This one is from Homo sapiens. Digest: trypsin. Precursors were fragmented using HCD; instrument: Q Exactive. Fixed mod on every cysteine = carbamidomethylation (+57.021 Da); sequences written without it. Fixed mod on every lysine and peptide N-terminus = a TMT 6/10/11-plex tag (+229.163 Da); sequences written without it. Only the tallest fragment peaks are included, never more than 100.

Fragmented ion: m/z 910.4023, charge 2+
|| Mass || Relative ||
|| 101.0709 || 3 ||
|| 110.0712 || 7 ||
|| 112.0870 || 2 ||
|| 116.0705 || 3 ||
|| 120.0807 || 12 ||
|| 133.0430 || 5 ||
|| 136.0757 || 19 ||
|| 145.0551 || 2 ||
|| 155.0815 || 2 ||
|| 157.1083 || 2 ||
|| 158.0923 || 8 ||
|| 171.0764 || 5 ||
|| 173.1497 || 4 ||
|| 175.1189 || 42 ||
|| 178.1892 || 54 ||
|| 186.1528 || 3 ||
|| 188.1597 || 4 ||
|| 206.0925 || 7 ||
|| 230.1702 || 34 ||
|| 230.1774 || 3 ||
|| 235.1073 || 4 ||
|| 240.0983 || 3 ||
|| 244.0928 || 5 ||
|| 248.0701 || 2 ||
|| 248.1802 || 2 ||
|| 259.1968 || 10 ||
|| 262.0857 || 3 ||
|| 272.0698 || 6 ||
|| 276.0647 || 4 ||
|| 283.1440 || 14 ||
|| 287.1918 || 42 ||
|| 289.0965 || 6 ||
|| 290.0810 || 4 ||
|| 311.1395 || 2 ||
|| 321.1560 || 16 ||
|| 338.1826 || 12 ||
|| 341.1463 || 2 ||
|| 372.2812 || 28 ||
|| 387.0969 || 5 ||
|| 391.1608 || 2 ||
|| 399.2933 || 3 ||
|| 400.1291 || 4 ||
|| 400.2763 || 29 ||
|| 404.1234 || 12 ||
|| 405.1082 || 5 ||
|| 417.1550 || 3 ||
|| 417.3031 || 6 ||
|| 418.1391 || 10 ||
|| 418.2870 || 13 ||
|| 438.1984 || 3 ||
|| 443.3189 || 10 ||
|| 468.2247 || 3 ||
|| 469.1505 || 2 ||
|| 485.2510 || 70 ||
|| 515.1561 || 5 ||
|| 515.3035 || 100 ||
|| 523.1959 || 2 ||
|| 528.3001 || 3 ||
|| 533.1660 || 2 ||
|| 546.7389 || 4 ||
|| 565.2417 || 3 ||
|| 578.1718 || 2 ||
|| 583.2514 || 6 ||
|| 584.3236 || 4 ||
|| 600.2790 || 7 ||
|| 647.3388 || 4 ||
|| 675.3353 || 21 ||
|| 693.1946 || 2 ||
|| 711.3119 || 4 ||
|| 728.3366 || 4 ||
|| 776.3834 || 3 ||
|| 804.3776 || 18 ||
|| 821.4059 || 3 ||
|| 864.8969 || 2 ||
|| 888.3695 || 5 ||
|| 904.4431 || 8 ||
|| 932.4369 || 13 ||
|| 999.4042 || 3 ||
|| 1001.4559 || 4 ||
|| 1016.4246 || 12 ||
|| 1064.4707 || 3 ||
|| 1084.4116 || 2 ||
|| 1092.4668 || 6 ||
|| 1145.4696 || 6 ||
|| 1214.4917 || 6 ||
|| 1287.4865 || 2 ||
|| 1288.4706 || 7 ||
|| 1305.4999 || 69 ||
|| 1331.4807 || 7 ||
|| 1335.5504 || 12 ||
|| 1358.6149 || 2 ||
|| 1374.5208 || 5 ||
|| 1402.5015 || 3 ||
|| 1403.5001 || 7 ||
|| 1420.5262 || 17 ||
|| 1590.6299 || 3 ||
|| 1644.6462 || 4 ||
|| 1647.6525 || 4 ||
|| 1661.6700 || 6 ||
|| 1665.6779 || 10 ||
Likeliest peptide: GLN[+0.9840]CEQCQDFYR
Chance of being right: 99%
Next best: none
Modifications: deamidation on N3 | Molecular formula: C73[13C]4H115N20[15N]O26S2 | Monoisotopic mass: 1818.7868 Da | Precursor mass error: +1.8 ppm | Cleavages seen: 11 of 11 | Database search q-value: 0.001 | Observed mass: 1818.790 Da | Order not fixed by the main ion series: none
Matched peaks: y1 = 175.12, y2 = 338.18, y3 = 485.25, y4 = 600.28, y5 = 728.34, y6 = 888.37, y7 = 1016.42, y8 = 1145.47, y9 = 1305.50, y10 = 1420.53, b1 = 287.19, b2 = 400.28, b3 = 515.30, b4 = 675.34, b5 = 804.38, b6 = 932.44, b7 = 1092.47, b9 = 1335.55, y1-H2O = 157.11, y1-NH3 = 158.09, y2-NH3 = 321.16, y3-NH3 = 468.22, y4-NH3 = 583.25, y5-NH3 = 711.31, y7-NH3 = 999.40, y9-H2O = 1287.49, y9-NH3 = 1288.47, y10-NH3 = 1403.50, a1 = 259.20, a2 = 372.28, a4 = 647.34, a5 = 776.38, a6 = 904.44, a7 = 1064.47, int. QD = 244.09, int. N[+0.9840]C-CO = 248.07, int. CE-CO = 262.09, int. CE-H2O = 272.07, int. N[+0.9840]C = 276.06, int. FY-CO = 283.14, int. QC = 289.10, int. CE = 290.08, int. FY = 311.14, int. N[+0.9840]CE-H2O = 387.10, int. QDF = 391.16, int. CEQ-H2O = 400.13, int. CQD = 404.12, int. N[+0.9840]CE = 405.11, int. QCQ = 417.16, int. CEQ = 418.14, int. N[+0.9840]CEQ = 533.17, int. CEQC = 578.17, imm Q = 101.07, imm R-NH3 = 112.09, imm F = 120.08, imm C(cam) = 133.04, imm Y = 136.08, cleaved tag = 230.17